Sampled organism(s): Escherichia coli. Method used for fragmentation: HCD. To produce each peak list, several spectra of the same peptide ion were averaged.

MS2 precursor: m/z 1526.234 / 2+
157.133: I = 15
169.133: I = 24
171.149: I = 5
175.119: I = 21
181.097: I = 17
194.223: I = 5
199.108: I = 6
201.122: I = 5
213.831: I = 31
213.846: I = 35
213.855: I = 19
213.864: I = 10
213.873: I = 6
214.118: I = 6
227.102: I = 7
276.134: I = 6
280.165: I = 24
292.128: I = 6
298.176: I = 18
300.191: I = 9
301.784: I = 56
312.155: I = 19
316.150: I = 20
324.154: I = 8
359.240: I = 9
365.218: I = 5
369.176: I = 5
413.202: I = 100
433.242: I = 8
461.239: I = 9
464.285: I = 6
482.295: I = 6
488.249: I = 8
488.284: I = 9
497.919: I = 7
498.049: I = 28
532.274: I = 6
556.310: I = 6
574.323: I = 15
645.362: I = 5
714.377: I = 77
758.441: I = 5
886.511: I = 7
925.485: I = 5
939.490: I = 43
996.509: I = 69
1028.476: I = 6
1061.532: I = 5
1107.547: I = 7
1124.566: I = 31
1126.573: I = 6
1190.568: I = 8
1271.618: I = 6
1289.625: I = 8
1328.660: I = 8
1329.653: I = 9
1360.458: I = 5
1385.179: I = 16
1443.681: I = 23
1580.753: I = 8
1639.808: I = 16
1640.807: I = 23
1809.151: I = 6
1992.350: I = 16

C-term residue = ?
Residue: arginine (R).

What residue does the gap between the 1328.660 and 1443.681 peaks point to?
The separation is 115.021, consistent with aspartate (D) at residue mass 115.027.

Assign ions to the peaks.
{"175.119": "y1", "359.240": "y3", "488.284": "y4", "714.377": "y6", "939.490": "y8", "996.509": "y9", "1124.566": "y10", "1328.660": "y12", "1443.681": "y13", "1639.808": "y15", "482.295": "b5", "365.218": "b4-18", "464.285": "b5-18", "157.133": "a2", "280.165": "internal PTV-18", "298.176": "internal PTV", "312.155": "internal PVD", "369.176": "internal PVDG", "1329.653": "y12 iso1", "1640.807": "y15 iso1"}

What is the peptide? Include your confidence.
AIPTVY(+79.97)LFQNGQPVDGFQGPQPEEAIR (95%)

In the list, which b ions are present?
b5.

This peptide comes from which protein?
Chaperedoxin (cnoX, P77395), residues 77 to 103.